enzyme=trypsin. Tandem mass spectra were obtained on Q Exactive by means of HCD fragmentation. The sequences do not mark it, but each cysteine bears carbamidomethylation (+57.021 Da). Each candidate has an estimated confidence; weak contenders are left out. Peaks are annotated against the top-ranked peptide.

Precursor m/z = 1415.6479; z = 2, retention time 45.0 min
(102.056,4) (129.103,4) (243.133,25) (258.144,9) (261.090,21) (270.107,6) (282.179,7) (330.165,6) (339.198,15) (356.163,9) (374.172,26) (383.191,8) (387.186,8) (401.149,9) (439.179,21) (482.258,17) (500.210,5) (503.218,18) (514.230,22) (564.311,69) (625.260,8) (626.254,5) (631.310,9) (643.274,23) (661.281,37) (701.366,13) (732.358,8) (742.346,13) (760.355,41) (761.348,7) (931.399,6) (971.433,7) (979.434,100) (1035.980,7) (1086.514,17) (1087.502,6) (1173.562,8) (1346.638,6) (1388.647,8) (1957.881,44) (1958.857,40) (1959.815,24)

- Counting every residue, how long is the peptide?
  27 residues in total.

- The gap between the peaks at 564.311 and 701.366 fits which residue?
  The gap amounts to 137.055; the matching residue is histidine (H) at residue mass 137.059.

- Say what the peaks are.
  102.056 a1, 243.133 internal-LE, 258.144 internal-SAV, 261.090 b2, 282.179 y2, 330.165 internal-LES, 339.198 y3, 356.163 b3-H2O, 374.172 b3, 387.186 internal-ESAV, 439.179 internal-PPED, 503.218 b4, 564.311 y5, 643.274 b6-H2O, 661.281 b6, 701.366 y6, 732.358 a7, 742.346 b7-H2O, 760.355 b7, 979.434 y19^2+, 1035.980 y20^2+, 1086.514 y11, 1173.562 y12, 1388.647 y14, 1957.881 y19

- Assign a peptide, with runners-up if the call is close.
  EMLESAVLPPEDMSQSGPSGSHPQGPR(+10.01)
Est. probability: 0.99

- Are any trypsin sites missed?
  Missed sites: 0.

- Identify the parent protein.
  Ribosomal RNA processing protein 1 homolog B (RRP1B, Q14684), residues 485 to 511.

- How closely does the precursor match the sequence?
  Error in ppm: -4.4 (calculated m/z 1415.6541).